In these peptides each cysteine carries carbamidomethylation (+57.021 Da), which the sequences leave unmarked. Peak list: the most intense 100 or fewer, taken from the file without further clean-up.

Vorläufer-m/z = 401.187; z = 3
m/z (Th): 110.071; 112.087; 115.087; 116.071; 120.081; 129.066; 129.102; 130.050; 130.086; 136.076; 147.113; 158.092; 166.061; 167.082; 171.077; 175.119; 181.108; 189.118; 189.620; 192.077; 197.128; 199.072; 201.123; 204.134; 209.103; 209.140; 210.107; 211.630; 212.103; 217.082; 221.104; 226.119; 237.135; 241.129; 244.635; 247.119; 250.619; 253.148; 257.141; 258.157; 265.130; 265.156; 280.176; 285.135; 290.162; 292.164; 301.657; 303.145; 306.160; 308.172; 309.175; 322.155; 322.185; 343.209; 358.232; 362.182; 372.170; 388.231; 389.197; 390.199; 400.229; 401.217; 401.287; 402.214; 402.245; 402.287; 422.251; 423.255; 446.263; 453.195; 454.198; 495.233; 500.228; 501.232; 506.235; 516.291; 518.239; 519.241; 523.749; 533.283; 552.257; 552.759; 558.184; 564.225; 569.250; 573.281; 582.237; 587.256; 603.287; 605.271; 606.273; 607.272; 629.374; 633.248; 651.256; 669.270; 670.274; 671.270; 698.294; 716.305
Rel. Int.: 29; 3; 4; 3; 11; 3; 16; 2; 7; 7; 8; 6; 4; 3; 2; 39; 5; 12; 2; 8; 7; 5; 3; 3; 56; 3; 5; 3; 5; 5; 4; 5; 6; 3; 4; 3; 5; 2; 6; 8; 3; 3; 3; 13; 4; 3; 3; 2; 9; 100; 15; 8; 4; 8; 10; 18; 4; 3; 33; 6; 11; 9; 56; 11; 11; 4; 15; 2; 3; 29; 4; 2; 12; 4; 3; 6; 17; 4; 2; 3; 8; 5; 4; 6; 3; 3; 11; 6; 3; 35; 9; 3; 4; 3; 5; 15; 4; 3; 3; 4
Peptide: AHVPQSEM[Oxidation]MR
Estimated confidence: 85%
Other candidates: AHVPQSEMM[Oxidation]R (prob. 10%)
Mods: oxidation on M8
Cleavages seen: 7 of 9
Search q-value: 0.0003
Ion assignments for the leading candidate: 308.172 [b3+], 209.103 [b2+], 175.119 [y1+], 605.271 [y5-CH4SO+], 389.197 [y3-CH4SO+], 453.195 [y3+], 110.071 [Imm-H], 518.239 [y4-CH4SO+], 669.270 [y5+], 309.175 [b3+ isotope], 582.237 [y4+], 606.273 [y5-CH4SO+ isotope], 306.160 [y2+], 197.128 [internal VP], 237.135 [internal HV], 158.092 [y1-NH3+], 390.199 [y3-CH4SO+ isotope], 564.225 [y4-H2O+], 181.108 [a2+], 199.072 [internal SE-H2O], 217.082 [internal SE], 210.107 [b2+ isotope], 651.256 [y5-H2O+], 226.119 [internal PQ], 454.198 [y3+ isotope], 519.241 [y4-CH4SO+ isotope], 290.162 [b3-H2O+], 670.274 [y5+ isotope], 533.283 [b5+], 209.140 [internal HV-CO], 112.087 [Imm-R-NH3], 603.287 [b6-NH3+], 607.272 [y5-CH4SO+ 2nd isotope], 280.176 [a3+], 301.657 [b6-H2O++]

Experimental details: Species sampled: Dehalobacter restrictus. Proteins were digested with trypsin. Instrument: Orbitrap Exploris 480; fragmentation: HCD.